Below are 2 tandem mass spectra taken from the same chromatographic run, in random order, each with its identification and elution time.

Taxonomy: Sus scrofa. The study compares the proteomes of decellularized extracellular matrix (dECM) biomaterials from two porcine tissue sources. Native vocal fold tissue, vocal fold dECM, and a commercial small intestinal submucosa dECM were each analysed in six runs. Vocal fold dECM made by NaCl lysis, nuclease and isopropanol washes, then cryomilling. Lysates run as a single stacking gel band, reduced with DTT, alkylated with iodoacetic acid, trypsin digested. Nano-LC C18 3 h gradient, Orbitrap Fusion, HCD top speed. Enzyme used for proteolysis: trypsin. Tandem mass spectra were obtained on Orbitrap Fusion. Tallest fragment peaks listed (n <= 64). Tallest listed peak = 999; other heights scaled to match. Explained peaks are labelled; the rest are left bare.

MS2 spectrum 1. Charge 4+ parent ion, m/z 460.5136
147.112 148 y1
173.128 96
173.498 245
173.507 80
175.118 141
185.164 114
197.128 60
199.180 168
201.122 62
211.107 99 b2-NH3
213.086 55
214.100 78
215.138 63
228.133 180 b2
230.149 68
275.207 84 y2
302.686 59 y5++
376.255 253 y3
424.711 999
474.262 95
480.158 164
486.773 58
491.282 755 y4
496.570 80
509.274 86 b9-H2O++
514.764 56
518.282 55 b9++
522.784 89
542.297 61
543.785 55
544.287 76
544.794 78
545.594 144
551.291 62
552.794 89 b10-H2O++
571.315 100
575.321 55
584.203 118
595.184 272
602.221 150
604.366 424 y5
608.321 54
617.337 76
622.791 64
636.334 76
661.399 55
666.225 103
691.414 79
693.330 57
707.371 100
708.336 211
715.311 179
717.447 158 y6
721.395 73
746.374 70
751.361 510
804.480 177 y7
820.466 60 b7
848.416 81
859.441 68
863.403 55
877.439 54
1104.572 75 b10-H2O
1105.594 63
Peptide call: VQLLHTQNTSLIN[+0.9840]TKK (high)
RT (min): 37.2

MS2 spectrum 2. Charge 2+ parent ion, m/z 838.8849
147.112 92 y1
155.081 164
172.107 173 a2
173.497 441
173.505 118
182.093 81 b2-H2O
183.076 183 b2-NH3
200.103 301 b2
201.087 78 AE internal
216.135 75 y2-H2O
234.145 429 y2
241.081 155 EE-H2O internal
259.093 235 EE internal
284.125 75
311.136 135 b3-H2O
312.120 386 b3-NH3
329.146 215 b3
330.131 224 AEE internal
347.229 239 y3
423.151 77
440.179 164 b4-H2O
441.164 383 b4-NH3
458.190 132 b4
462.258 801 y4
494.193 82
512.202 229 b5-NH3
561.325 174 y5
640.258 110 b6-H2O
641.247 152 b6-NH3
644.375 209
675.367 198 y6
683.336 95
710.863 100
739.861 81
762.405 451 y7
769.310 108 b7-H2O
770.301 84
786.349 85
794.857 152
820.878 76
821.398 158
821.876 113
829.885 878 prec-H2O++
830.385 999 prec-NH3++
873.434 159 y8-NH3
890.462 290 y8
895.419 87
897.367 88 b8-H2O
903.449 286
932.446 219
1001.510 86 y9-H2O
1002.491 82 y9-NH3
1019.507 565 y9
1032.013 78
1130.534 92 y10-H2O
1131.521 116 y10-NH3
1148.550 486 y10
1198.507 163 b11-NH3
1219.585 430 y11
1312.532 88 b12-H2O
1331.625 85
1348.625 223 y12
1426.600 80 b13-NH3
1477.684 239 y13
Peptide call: QAEEAEEQSNVN[+0.9840]LSK (high)
RT (min): 25.1